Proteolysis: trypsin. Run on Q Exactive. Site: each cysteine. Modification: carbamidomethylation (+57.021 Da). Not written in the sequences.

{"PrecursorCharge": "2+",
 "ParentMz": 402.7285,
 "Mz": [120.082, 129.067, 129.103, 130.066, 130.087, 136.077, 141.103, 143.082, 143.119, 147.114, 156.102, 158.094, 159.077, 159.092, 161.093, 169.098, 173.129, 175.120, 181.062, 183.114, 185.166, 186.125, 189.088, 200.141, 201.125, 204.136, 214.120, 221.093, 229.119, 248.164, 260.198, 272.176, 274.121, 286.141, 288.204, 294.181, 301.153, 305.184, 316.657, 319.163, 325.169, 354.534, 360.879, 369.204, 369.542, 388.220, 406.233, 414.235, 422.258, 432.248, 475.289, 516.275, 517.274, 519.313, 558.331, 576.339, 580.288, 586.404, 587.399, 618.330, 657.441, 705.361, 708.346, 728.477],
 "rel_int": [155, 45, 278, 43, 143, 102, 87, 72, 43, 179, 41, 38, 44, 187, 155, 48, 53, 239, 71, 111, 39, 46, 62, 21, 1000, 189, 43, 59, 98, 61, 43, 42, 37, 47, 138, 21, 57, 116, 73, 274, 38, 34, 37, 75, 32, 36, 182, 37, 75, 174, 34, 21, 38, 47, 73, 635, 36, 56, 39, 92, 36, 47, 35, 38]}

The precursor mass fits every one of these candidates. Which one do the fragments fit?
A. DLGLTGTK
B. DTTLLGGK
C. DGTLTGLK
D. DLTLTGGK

Choice A, DLGLTGTK.

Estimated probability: 0.99
Peaks accounted for: y(1)-H2O+ (129.10), y(1)-NH3+ (130.09), y(1)+ (147.11), a(2)+ (201.13), b(2)+ (229.12), y(2)+ (248.16), b(3)+ (286.14), y(3)+ (305.18), y(4)-H2O+ (388.22), y(4)+ (406.23), y(5)+ (519.31), y(6)-H2O+ (558.33), y(6)+ (576.34)